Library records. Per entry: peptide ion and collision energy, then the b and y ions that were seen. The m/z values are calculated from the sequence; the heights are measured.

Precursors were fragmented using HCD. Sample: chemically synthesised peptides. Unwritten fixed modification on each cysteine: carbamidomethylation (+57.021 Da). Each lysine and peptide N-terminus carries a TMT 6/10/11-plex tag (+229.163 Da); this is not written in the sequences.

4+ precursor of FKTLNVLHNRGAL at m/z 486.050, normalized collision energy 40
531.839 Th / 100 [b5++],
667.363 Th / 38 [y6],
474.818 Th / 29 [b4++],
418.276 Th / 23 [b3++],
530.305 Th / 18 [y5],
581.373 Th / 16 [b6++],
334.185 Th / 9 [y6++],
367.752 Th / 8 [b2++],
780.448 Th / 8 [y7],
132.102 Th / 3 [y1],
637.915 Th / 3 [b7++],
416.262 Th / 2 [y4],
905.546 Th / 2 [b12++],
1062.671 Th / 2 [b5],
377.239 Th / 1 [b1],
580.354 Th / 1 [b11+++],
879.516 Th / 1 [y8],
993.559 Th / 1 [y9]

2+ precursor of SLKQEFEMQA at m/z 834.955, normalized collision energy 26
790.431 Th / 100 [b9++],
660.882 Th / 77 [b7++],
726.402 Th / 66 [b8++],
522.826 Th / 19 [b5++],
596.361 Th / 17 [b6++],
1320.756 Th / 8 [b7],
218.114 Th / 7 [y2],
349.154 Th / 5 [y3],
1044.645 Th / 5 [b5],
1451.797 Th / 5 [b8],
317.202 Th / 4 [b1],
787.544 Th / 4 [b3],
430.286 Th / 3 [b2],
915.603 Th / 3 [b4],
1191.714 Th / 3 [b6],
1239.624 Th / 3 [y8],
1352.708 Th / 2 [y9],
625.265 Th / 1 [y5],
882.366 Th / 1 [y7]

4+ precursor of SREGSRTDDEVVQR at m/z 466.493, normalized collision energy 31
411.872 Th / 100 [b9+++],
373.530 Th / 97 [b8+++],
402.246 Th / 36 [y3],
630.357 Th / 33 [y5],
745.384 Th / 28 [y6],
454.886 Th / 25 [b10+++],
487.909 Th / 17 [b11+++],
501.314 Th / 17 [y4],
563.618 Th / 17 [b13+++],
175.119 Th / 14 [y1],
303.178 Th / 14 [y2],
520.932 Th / 14 [b12+++],
731.360 Th / 8 [b11++],
780.894 Th / 8 [b12++],
237.155 Th / 6 [b2++],
301.505 Th / 6 [b6+++],
617.305 Th / 6 [b9++],
695.831 Th / 6 [y12++],
201.627 Th / 3 [y3++],
373.196 Th / 3 [y6++],
681.826 Th / 3 [b10++]

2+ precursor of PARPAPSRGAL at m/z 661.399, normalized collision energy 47
768.436 Th / 100 [y8],
398.260 Th / 38 [b2],
600.346 Th / 31 [y6],
554.361 Th / 27 [b3],
132.102 Th / 26 [y1],
531.822 Th / 25 [b8++],
906.536 Th / 20 [b7],
595.851 Th / 18 [b10++],
722.451 Th / 16 [b5],
416.262 Th / 14 [y4],
361.729 Th / 13 [b5++],
560.333 Th / 12 [b9++],
203.139 Th / 11 [y2]

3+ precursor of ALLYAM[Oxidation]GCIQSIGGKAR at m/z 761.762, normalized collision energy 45
527.375 Th / 100 [b3],
414.291 Th / 93 [b2],
301.207 Th / 76 [b1],
690.439 Th / 68 [b4],
761.476 Th / 62 [b5],
175.119 Th / 30 [y1],
917.573 Th / 29 [y7],
717.457 Th / 24 [y5],
1045.632 Th / 20 [y8],
830.541 Th / 14 [y6],
1158.716 Th / 11 [y9],
1375.768 Th / 9 [y11],
302.211 Th / 8 [y3++],
246.156 Th / 7 [y2],
415.774 Th / 6 [y6++],
660.435 Th / 5 [y4],
688.388 Th / 5 [y11++],
359.232 Th / 4 [y5++],
579.861 Th / 4 [y9++],
908.511 Th / 4 [b6],
965.533 Th / 4 [b7],
459.290 Th / 3 [y7++],
523.319 Th / 3 [y8++],
659.877 Th / 3 [y10++],
1318.746 Th / 3 [y10],
330.721 Th / 2 [y4++],
603.414 Th / 2 [y3]

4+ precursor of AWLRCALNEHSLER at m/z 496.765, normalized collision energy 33
504.278 Th / 100 [y4],
672.358 Th / 92 [b9++],
607.837 Th / 59 [b8++],
494.273 Th / 44 [b6++],
321.172 Th / 25 [y5++],
417.246 Th / 22 [y3],
550.815 Th / 22 [b7++],
641.337 Th / 17 [y5],
175.119 Th / 15 [y1],
523.272 Th / 12 [b11+++],
487.287 Th / 10 [b2],
304.162 Th / 7 [y2],
378.740 Th / 5 [b4++],
458.755 Th / 5 [b5++],
603.980 Th / 5 [b13+++],
301.207 Th / 3 [b1],
499.257 Th / 3 [y8++],
600.371 Th / 3 [b3],
614.791 Th / 3 [y10++],
770.379 Th / 3 [y6],
442.715 Th / 2 [y7++],
534.775 Th / 2 [y9++],
740.888 Th / 2 [b10++],
884.422 Th / 2 [y7]

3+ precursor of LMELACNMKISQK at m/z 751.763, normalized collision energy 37
376.276 Th / 100 [y1],
343.254 Th / 99 [b1],
603.337 Th / 91 [b3],
787.459 Th / 66 [b5],
716.421 Th / 61 [b4],
956.017 Th / 47 [y12++],
769.433 Th / 44 [y9++],
825.975 Th / 38 [y10++],
474.295 Th / 33 [b2],
531.358 Th / 31 [y5++],
1061.532 Th / 25 [b7],
890.497 Th / 24 [y11++],
1061.708 Th / 22 [y5],
733.915 Th / 21 [y8++],
1192.573 Th / 17 [b8],
653.899 Th / 15 [y7++],
596.878 Th / 14 [y6++],
1466.822 Th / 9 [y8]

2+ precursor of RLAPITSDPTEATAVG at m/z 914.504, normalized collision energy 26
827.454 Th / 100 [b14++],
876.988 Th / 89 [b15++],
791.936 Th / 52 [b13++],
1083.636 Th / 31 [b8],
542.322 Th / 30 [b8++],
741.412 Th / 29 [b12++],
705.893 Th / 22 [b11++],
745.373 Th / 18 [y8],
570.393 Th / 8 [b3],
175.108 Th / 5 [y2],
641.372 Th / 3 [b10++],
780.529 Th / 3 [b5],
1481.816 Th / 3 [b12],
386.271 Th / 2 [b1],
881.577 Th / 2 [b6],
1410.779 Th / 2 [b11],
246.145 Th / 1 [y3],
347.193 Th / 1 [y4],
499.355 Th / 1 [b2],
968.609 Th / 1 [b7],
1258.616 Th / 1 [y13],
1582.864 Th / 1 [b13],
1653.901 Th / 1 [b14]

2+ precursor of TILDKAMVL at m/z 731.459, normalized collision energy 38
616.378 Th / 100 [b7++],
550.858 Th / 59 [b6++],
672.413 Th / 52 [b4],
665.912 Th / 48 [b8++],
331.218 Th / 37 [b1],
790.506 Th / 29 [y5],
444.302 Th / 26 [b2],
515.339 Th / 23 [b5++],
557.386 Th / 16 [b3],
1018.617 Th / 13 [y7],
905.533 Th / 10 [y6],
1131.701 Th / 6 [y8],
231.170 Th / 5 [y2],
566.354 Th / 2 [y8++],
1100.708 Th / 1 [b6]

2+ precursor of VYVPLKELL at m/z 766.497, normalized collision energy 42
492.302 Th / 100 [b2],
329.239 Th / 77 [b1],
591.370 Th / 54 [b3],
941.623 Th / 45 [y6],
644.407 Th / 15 [b7++],
731.486 Th / 13 [y4],
579.886 Th / 7 [b6++],
1203.755 Th / 6 [y8],
1040.692 Th / 5 [y7],
801.507 Th / 4 [b5],
700.950 Th / 3 [b8++],
844.570 Th / 3 [y5],
688.423 Th / 2 [b4]

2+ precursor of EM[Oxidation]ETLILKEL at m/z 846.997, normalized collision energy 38
359.213 Th / 100 [b1],
731.486 Th / 91 [y4],
618.402 Th / 86 [y3],
844.570 Th / 46 [y5],
957.655 Th / 35 [y6],
849.423 Th / 30 [b5],
1058.702 Th / 28 [y7],
781.449 Th / 25 [b9++],
962.507 Th / 22 [b6],
716.928 Th / 19 [b8++],
1187.745 Th / 17 [y8],
1075.591 Th / 14 [b7],
736.339 Th / 13 [b4],
635.291 Th / 9 [b3],
506.248 Th / 8 [b2]